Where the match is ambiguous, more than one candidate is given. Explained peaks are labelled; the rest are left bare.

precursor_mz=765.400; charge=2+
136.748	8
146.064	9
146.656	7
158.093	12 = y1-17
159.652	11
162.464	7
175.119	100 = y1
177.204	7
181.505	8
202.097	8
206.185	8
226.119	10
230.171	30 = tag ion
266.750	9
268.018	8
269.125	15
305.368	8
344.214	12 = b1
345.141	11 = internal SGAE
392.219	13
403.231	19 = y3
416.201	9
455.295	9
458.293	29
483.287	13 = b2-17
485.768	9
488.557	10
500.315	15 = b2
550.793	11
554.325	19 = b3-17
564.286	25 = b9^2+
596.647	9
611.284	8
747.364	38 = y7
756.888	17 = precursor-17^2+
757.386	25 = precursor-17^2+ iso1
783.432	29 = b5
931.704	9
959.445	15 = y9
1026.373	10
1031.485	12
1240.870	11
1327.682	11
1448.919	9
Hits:
* [TMT6plex]-NRAPDSGAEVER (99%)
Elemental formula: C59[13C]4H105N20[15N]O23; Bond coverage: 6 of 11; Order taken from the database: P4-D5, S6-E9, V10-E11

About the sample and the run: The material is from Mus musculus. Sample details: material: spinal cord, Triton X-100 insoluble fraction; extract: 0.5% Triton X-100 insoluble fraction. The digesting enzyme was trypsin. What were the spectra measured on? Orbitrap Fusion Lumos.